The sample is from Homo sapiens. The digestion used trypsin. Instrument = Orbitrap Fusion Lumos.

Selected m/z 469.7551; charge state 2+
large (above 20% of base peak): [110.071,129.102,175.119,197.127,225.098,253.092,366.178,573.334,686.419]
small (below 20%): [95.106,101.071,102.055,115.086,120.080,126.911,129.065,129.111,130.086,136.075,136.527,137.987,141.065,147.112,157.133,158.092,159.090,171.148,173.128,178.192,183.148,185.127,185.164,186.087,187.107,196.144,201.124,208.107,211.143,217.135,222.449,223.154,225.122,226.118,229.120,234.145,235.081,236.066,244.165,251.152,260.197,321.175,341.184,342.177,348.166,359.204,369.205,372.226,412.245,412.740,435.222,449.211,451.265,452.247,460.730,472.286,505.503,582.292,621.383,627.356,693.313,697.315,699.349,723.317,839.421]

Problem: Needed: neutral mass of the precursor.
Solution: First m/z − 1.00728, then × 2: 937.496 Da.

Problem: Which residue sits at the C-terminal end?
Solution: Arginine, i.e. R.

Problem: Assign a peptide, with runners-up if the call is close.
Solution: DHLTIPSR, probability 0.99

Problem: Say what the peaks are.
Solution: 110.071 is immonium H, 158.092 is y1-NH3, 175.119 is y1, 183.148 is internal IP-CO, 211.143 is internal IP, 223.154 is internal HL-CO, 225.098 is a2, 235.081 is b2-H2O, 251.152 is internal HL, 253.092 is b2, 342.177 is y3-NH3, 348.166 is b3-H2O, 359.204 is y3, 366.178 is b3, 412.245 is y7 2+, 449.211 is b4-H2O, 472.286 is y4, 573.334 is y5, 686.419 is y6

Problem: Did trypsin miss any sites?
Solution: None.